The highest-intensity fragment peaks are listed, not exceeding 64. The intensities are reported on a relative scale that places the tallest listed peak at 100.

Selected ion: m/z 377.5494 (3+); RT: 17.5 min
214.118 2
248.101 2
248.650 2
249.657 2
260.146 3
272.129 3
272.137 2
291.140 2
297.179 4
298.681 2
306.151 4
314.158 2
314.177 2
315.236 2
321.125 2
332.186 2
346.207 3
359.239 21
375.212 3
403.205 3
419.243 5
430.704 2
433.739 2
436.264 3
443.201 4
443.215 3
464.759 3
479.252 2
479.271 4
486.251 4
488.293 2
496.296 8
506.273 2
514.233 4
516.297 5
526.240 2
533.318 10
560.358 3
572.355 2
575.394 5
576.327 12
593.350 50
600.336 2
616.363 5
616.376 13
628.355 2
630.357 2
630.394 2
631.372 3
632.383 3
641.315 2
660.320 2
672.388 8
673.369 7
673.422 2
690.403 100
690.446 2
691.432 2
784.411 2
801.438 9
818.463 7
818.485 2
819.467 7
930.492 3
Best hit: IAQQPPHALR
P(correct): 0.99
PTMs: none
Share of listed intensity explained: 58%
Cleavages seen: 5 of 9
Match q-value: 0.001
Peaks accounted for: 359.239 (y3) | 496.296 (y4) | 248.650 (y4 2+) | 593.350 (y5) | 297.179 (y5 2+) | 690.403 (y6) | 818.463 (y7) | 479.271 (y4-NH3) | 576.327 (y5-NH3) | 673.369 (y6-NH3) | 801.438 (y7-NH3) | 403.205 (internal PPHA)

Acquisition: Sample source (organism): Caulobacter vibrioides NA1000. Recorded for this sample: strain: NA1000; medium: PYE. For digestion, trypsin was used. MS/MS acquired on timsTOF Pro.